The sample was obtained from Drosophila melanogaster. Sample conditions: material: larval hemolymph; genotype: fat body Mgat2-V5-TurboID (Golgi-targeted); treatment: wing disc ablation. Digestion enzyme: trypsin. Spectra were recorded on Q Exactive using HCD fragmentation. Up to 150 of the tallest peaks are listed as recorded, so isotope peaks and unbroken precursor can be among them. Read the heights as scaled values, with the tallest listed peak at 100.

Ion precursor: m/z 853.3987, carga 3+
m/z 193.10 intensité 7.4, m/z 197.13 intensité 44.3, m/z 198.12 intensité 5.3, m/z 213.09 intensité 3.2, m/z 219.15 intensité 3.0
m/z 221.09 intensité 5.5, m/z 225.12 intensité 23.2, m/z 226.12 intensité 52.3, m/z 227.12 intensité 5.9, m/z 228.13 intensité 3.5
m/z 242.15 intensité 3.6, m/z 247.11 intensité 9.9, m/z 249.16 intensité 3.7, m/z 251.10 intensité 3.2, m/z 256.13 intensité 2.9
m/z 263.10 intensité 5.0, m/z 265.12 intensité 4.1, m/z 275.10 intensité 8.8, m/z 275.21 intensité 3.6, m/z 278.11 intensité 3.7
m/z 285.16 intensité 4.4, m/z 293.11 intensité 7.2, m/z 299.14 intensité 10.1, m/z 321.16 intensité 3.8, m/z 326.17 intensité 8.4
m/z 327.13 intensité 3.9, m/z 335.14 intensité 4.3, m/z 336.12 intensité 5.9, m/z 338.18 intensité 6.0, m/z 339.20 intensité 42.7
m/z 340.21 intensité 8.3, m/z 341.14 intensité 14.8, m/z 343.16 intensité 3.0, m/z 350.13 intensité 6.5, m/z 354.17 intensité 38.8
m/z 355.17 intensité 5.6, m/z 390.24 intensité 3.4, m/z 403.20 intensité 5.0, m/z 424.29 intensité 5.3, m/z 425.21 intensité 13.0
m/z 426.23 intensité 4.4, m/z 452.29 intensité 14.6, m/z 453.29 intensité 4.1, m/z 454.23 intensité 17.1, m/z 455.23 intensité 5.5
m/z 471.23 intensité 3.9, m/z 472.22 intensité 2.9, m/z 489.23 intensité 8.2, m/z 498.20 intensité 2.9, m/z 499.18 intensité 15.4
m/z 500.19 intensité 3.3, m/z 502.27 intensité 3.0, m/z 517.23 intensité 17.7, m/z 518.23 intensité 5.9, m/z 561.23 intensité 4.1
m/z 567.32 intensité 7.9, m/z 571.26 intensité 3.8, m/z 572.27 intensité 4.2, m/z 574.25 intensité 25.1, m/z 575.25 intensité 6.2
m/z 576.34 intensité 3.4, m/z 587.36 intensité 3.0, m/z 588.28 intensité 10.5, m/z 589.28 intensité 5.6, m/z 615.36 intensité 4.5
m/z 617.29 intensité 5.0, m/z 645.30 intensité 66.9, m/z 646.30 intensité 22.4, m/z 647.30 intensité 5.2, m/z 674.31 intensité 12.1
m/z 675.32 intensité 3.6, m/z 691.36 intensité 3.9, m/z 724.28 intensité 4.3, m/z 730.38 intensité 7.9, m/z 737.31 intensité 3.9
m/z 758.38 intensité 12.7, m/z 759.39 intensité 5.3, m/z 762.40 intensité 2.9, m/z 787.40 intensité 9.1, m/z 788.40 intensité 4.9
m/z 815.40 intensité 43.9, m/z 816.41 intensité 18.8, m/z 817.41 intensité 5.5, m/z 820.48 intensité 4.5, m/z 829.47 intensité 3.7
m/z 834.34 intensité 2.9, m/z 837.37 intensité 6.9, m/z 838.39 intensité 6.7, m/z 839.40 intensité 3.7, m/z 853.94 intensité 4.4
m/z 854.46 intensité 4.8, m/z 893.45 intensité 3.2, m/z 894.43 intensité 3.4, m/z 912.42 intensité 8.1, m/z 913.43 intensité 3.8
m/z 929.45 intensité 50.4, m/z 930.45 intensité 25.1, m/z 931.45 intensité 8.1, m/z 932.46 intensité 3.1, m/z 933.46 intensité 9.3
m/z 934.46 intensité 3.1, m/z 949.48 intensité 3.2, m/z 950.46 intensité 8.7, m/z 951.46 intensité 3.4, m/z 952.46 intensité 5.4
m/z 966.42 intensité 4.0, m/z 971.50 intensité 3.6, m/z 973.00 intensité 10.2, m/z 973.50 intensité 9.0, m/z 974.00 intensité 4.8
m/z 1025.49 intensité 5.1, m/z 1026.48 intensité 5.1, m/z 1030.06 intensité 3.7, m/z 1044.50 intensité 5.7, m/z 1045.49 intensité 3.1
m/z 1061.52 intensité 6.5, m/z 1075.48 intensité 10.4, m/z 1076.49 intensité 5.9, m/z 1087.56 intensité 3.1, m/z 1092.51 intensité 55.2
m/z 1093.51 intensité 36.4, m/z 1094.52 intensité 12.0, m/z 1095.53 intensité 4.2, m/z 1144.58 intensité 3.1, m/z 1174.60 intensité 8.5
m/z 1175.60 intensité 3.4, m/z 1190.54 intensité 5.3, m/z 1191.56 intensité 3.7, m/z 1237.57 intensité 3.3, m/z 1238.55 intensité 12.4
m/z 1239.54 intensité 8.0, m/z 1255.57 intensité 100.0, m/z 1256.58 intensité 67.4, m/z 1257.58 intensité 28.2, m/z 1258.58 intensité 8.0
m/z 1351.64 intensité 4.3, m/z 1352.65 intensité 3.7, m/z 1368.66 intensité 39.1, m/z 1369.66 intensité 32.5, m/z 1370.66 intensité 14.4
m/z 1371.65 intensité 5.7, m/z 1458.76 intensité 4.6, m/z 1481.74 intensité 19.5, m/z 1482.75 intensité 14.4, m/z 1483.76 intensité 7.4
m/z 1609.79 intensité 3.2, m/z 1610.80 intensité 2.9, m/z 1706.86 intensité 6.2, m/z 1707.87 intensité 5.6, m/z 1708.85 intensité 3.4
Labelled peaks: y2 338.18, y3 425.21, y4 588.28, y5 645.30, y6 758.38, y7 815.40, y8 929.45, y9 1092.51, y10 1255.57, y11 1368.66, y12 1481.74, y13 1609.79, y14 1706.86, b2 225.12, b3 354.17, b4 517.23, b5 574.25, b6 737.31, b10 1190.54, y2-NH3 321.16, y8-NH3 912.42, y9-NH3 1075.48, y10-H2O 1237.57, y10-NH3 1238.55, y11-NH3 1351.64, b7-H2O 834.34, a2 197.13, a3 326.17, a4 489.23, internal YG-CO 193.10, internal PQ-CO 198.12, internal DP 213.09, internal YG 221.09, internal PQ 226.12, internal GIG 228.13, internal QL 242.15, internal YS 251.10, internal EY-CO 265.12, internal EY-H2O 275.10, internal YN 278.11, internal NGI 285.16, internal EY 293.11, internal YY-CO 299.14, internal YY 327.13, internal YNG 335.14, internal GYD 336.12, internal PQL 339.20, internal DPQ 341.14, internal EYG 350.13, internal LIY 390.24, internal PQLI 452.29, internal DPQL 454.23, internal YYNG 498.20, internal YGYD 499.18, internal PQ 13C 227.12, internal PQL 13C 340.21, b3 13C 355.17, internal PQLI 13C 453.29, internal DPQL 13C 455.23, b4 13C 518.23, b5 13C 575.25, y4 13C 589.28, y5 13C 646.30, y5 13C2 647.30, y6 13C 759.39, y7 13C 816.41, y7 13C2 817.41, y8-NH3 13C 913.43, y8 13C 930.45, y8 13C2 931.45, y8 13C3 932.46, y9-NH3 13C 1076.49, y9 13C 1093.51, y9 13C2 1094.52, y9 13C3 1095.53, y10-NH3 13C 1239.54, y10 13C 1256.58, y10 13C2 1257.58, y10 13C3 1258.58, y11-NH3 13C 1352.65, y11 13C 1369.66, y11 13C2 1370.66, y11 13C3 1371.65, y12 13C 1482.75, y12 13C2 1483.76, y13 13C 1610.80, y14 13C 1707.87
Top candidate: [Gln->pyro-Glu]-QIEYGYDPQLIYYNGIGYSYR (99%)
Cleavages seen: 18 of 20